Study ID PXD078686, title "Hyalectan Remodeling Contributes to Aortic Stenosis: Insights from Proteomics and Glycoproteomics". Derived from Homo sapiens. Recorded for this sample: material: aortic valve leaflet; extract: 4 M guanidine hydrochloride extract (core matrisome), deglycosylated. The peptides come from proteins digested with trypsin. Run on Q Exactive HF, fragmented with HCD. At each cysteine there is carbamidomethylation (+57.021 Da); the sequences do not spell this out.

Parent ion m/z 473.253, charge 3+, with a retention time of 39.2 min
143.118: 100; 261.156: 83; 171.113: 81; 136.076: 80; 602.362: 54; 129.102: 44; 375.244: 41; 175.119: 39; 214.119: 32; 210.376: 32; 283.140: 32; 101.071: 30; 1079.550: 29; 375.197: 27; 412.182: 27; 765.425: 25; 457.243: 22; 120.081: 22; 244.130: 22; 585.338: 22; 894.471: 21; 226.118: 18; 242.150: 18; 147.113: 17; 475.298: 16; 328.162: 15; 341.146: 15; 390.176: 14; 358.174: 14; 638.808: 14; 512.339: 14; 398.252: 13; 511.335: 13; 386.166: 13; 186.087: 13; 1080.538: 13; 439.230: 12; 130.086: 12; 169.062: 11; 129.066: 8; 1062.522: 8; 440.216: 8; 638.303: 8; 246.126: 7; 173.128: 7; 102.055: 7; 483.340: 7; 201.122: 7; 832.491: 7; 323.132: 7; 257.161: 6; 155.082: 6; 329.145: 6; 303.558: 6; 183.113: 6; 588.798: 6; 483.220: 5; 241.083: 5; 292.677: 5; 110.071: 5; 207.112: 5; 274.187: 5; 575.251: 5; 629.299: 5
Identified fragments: 175.119 (y1), 274.187 (y2), 602.362 (y5), 765.425 (y6), 894.471 (y7), 1079.550 (y9), 588.798 (y10++), 171.113 (b2), 242.150 (b3), 257.161 (y2-NH3), 585.338 (y5-NH3), 292.677 (y5-H2O++), 1062.522 (y9-NH3), 143.118 (a2), 226.118 (APG internal), 283.140 (PGQ internal), 412.182 (PGQE internal), 101.071 (imm(Q)), 102.055 (imm(E)), 136.076 (imm(Y))
Putative peptide: GLAPGQEYQVTVR (almost certain)
Modified residues: none
Molecular formula: C62H100N18O20
Explained intensity: 48%
Bond coverage: 8 of 12
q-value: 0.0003
From protein: Tenascin-X (TNXB, P22105)
Residues: 809-821
Protein's organism: Homo sapiens
Order not shown by the fragments: G1-L2, G5-Q6, Q9-T11